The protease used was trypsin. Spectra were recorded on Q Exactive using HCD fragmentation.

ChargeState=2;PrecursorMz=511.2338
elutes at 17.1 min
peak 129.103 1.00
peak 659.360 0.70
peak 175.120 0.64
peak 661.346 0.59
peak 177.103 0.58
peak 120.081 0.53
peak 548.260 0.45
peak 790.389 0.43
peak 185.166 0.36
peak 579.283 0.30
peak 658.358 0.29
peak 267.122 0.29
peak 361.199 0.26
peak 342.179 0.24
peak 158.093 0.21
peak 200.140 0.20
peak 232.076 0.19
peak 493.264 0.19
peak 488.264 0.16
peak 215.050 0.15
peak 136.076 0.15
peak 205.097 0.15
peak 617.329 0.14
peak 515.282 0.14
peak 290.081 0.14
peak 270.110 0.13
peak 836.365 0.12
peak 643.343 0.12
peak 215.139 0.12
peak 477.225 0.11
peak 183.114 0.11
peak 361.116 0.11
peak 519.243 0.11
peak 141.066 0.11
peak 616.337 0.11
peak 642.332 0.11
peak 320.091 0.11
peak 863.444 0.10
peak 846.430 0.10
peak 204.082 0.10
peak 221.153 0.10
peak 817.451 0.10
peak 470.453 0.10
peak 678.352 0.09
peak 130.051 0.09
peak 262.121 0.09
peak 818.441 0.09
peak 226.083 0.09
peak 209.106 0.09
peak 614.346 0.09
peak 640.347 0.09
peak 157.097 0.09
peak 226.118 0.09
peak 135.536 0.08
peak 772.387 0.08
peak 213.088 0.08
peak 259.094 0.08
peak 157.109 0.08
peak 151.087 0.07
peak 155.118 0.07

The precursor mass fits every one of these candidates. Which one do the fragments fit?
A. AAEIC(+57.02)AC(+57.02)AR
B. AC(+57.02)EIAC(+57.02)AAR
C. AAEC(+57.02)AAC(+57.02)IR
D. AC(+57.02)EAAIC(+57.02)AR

Option B. b and y ions matched in the spectrum: 2 for A, 7 for B, 1 for C and 5 for D.

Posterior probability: 90%
Assignments: 175.12 -> y1 | 661.35 -> y6 | 548.26 -> y5 | 790.39 -> y7 | 158.09 -> y1-NH3 | 232.08 -> b2 | 477.23 -> y4 | 361.12 -> b3 | 204.08 -> a2 | 772.39 -> y7-H2O | 157.11 -> y1-H2O